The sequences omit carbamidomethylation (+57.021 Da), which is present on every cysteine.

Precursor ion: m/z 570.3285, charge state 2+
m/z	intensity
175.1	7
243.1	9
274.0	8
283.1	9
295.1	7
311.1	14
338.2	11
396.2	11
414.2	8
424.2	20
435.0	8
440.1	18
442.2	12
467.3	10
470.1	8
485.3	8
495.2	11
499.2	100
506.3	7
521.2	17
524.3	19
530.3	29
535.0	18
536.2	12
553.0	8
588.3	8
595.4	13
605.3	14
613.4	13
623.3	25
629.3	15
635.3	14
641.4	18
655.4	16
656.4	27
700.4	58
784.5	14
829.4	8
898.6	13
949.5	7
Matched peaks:
| m/z | ion |
|---|---|
| 175.1 | y1 +R |
| 499.2 | y4 +PNL |
| 655.4 | y6 +GV |
| 784.5 | y7 +E |
| 506.3 | y9^2 +LL |
| 243.1 | b2 +EL |
| 485.3 | b4 +LE |
| 641.4 | b6 +GV |
| 338.2 | b3-H2O |
| 467.3 | b4-H2O |
| 524.3 | b5-H2O |
| 623.3 | b6-H2O |
| 613.4 | a6 |
Interpretation: ELLEGVPNLR
Confidence in the match: secure
Alternative assignments: none in contention
PTMs: none; Explained intensity: 40%; Bonds covered: 6 of 9; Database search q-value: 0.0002; Order not shown by the fragments: G5-V6, P7-L9

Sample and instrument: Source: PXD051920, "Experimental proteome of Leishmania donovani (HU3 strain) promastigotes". The sample was obtained from Leishmania donovani. Proteins were digested with trypsin. Mass spectrometer: LTQ Orbitrap Velos. Fragment m/z values are accurate only to about 0.5.